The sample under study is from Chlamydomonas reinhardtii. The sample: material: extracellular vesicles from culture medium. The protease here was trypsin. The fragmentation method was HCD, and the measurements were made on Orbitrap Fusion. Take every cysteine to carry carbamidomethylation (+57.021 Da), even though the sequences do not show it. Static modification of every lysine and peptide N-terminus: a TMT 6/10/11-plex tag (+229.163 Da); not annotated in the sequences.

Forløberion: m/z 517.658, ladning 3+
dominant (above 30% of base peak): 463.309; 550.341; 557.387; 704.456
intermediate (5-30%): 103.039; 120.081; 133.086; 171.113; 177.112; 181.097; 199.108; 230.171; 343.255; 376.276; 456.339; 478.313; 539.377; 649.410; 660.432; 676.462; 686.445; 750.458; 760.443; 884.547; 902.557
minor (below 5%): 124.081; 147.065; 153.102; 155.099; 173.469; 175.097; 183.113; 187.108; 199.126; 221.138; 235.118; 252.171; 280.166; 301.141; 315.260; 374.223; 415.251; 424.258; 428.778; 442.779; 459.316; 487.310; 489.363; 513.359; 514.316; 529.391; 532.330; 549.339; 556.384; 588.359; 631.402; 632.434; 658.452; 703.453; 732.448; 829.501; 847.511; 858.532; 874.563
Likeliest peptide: LLTFPTVSSK
P(correct): 99%
Other contenders: -
Modifications: only the fixed ones | Explained intensity: 79% | Bond coverage: 9 of 9 | Species: Chlamydomonas reinhardtii | Observed mass: 1549.952 Da
Peaks accounted for:
376.276 → y1
463.309 → y2
550.341 → y3
649.410 → y4
750.458 → y5
847.511 → y6
424.258 → y6(2+)
343.255 → b1
456.339 → b2
557.387 → b3
704.456 → b4
902.557 → b6
532.330 → y3-H2O
631.402 → y4-H2O
732.448 → y5-H2O
829.501 → y6-H2O
415.251 → y6-H2O(2+)
539.377 → b3-H2O
686.445 → b4-H2O
884.547 → b6-H2O
315.260 → a1
529.391 → a3
676.462 → a4
874.563 → a6
171.113 → int(PT-CO)
181.097 → int(PT-H2O)
187.108 → int(VS)
199.108 → int(PT)
120.081 → imm F
230.171 → intact tag